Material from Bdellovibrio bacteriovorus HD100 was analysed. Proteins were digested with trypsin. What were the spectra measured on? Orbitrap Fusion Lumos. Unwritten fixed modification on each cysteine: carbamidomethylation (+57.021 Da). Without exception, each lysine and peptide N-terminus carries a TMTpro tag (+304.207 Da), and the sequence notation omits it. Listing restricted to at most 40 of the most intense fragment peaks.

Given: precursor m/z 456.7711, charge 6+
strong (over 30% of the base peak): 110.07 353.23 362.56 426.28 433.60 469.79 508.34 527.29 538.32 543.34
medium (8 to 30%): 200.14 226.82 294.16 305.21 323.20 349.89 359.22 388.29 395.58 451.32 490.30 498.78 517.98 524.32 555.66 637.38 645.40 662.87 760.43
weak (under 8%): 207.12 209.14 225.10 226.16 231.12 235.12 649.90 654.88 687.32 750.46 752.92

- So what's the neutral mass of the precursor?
  Using (m/z − 1.00728) × 6, the mass is 2734.583 Da.

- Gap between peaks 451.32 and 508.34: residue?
  The gap is 57.02, which matches glycine (G), residue mass 57.02.

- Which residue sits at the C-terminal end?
  Lysine, symbol K.

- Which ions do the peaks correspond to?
  110.07: Imm-H
207.12: internal-PH-CO
226.16: y1(2+)
235.12: internal-PH
294.16: internal-GHV
305.21: intact tag
323.20: y3(2+)
362.56: b4(3+)
395.58: b5(3+)
426.28: b2(2+)
433.60: b6(3+)
451.32: y1
490.30: b8(3+)
498.78: y6(2+)
508.34: y2
527.29: y7(2+)
543.34: b4(2+)
645.40: y3
649.90: b6(2+)
662.87: y10(2+)
760.43: y4

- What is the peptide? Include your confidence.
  {"NKPHVNIGTIGHVDHGK": "99%"}

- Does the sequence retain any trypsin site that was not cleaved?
  There are none.

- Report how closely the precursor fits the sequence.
  Theoretical m/z 456.7708; mass error +0.6 ppm.

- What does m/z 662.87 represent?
  At m/z 662.87: y10(2+), corresponding to the last 10 residues (GTIGHVDHGK), charge 2+.

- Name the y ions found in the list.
  y1, y2, y3, y4, y6, y7 and y10.